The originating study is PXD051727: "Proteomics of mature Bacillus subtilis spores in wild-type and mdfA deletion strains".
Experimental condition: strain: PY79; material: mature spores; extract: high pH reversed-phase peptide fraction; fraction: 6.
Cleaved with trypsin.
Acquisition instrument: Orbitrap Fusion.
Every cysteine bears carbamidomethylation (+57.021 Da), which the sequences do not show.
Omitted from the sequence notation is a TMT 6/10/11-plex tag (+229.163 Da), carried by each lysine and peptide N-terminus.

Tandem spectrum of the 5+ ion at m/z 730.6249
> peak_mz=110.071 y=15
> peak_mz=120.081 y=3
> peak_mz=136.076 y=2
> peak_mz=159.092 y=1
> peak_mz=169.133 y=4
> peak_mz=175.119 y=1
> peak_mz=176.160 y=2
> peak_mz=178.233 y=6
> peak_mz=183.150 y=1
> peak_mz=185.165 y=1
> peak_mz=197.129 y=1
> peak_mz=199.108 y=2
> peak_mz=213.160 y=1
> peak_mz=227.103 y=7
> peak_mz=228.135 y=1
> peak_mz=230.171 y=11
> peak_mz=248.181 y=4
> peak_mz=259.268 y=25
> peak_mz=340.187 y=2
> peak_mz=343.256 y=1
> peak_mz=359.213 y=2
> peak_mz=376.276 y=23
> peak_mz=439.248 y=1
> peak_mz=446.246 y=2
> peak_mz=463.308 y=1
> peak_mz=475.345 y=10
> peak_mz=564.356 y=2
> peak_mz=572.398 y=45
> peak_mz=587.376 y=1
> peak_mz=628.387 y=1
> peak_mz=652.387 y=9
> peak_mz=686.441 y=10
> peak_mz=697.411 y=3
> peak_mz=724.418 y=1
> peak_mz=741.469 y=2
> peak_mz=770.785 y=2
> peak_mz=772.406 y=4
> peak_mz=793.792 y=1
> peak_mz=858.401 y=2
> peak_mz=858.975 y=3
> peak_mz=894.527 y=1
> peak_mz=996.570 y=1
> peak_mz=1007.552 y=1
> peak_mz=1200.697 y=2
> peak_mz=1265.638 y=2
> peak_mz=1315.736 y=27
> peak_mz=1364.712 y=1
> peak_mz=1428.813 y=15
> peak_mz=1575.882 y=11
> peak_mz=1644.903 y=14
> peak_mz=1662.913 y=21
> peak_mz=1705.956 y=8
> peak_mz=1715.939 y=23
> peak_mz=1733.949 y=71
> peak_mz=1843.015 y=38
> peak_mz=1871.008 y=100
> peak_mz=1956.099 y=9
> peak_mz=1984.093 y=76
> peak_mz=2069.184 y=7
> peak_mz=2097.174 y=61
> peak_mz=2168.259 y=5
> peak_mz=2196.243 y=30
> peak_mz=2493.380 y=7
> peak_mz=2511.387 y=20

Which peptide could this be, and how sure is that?
1) ELGQDKADIFSAHLLVLSDPELLNPVK	high

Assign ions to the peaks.
immonium H 110.071, immonium F 120.081, internal-PV-28 169.133, internal-LV-28 185.165, internal-PV 197.129, internal-PE-28 199.108, internal-LV 213.160, internal-PE 227.103, internal-LN 228.135, cleaved tag 230.171, internal-PEL 340.187, b1 359.213, y1 376.276, y2 475.345, y3 572.398, y4 686.441, b5 772.406, b7 1200.697, b8 1315.736, b9 1428.813, b10 1575.882, b11-18 1644.903, b11 1662.913, a12 1705.956, b12-18 1715.939, b12 1733.949, a13 1843.015, b13 1871.008, a14 1956.099, b14 1984.093, a15 2069.184, b15 2097.174, a16 2168.259, b16 2196.243, b19-18 2493.380, b19 2511.387